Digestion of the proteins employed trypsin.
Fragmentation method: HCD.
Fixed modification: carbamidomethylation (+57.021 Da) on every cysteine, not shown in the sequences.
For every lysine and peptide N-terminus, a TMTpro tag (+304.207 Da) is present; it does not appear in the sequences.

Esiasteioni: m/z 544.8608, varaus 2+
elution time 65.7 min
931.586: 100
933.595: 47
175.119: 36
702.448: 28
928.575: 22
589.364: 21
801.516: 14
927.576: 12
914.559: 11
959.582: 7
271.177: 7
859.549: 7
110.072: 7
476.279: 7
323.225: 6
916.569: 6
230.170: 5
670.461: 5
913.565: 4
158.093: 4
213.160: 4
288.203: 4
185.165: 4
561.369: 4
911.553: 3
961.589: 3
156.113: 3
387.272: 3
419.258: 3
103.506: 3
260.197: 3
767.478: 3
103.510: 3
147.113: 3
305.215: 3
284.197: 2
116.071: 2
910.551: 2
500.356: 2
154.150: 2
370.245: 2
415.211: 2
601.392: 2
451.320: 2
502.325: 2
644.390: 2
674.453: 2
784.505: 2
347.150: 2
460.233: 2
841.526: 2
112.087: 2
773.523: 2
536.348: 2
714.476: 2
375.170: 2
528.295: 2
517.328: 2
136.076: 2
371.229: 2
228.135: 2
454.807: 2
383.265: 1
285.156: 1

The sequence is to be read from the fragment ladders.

The precursor at m/z 544.8608 with charge 2+ has a neutral mass of 1087.707 Da.

The y series is read from the C-terminus and starts from water plus a proton (19.018):
y1 175.119: +156.101 = R
y2 288.203: +113.084 = L/I
y3 387.272: +99.069 = V
y4 500.356: +113.084 = L/I
y6 670.461: +170.105 = a gap that may be A + V, or G + L/I (this step gives no order)
Interval from the last y ion to the full peptide (MH+): 418.25 = N with the terminal +304.21

From a start of one proton (1.007), the b ions read from the N-terminal end:
b1 419.258: +418.251 = N with the terminal +304.21
b2 476.279: +57.021 = G
b3 589.364: +113.085 = L/I
b4 702.448: +113.084 = L/I
b5 801.516: +99.068 = V
Going from the last b ion to the whole peptide (MH+ minus water): 269.19 = a gap that may be L/I + R (this step gives no order)

The match is the peptide NGLLVIR. Its calculated mass is 1087.704 Da. These steps cannot tell L from I.

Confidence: near certain
Interpreted peaks:
- 112.087: R-NH3 immonium
- 158.093: y_1-NH3
- 175.119: y_1
- 271.177: y_2-NH3
- 284.197: internal GLL
- 288.203: y_2
- 305.215: whole tag
- 370.245: y_3-NH3
- 383.265: internal GLLV
- 387.272: y_3
- 419.258: b_1
- 476.279: b_2
- 500.356: y_4
- 536.348: p-NH3++
- 561.369: a_3
- 589.364: b_3
- 670.461: y_6
- 674.453: a_4
- 702.448: b_4
- 773.523: a_5
- 801.516: b_5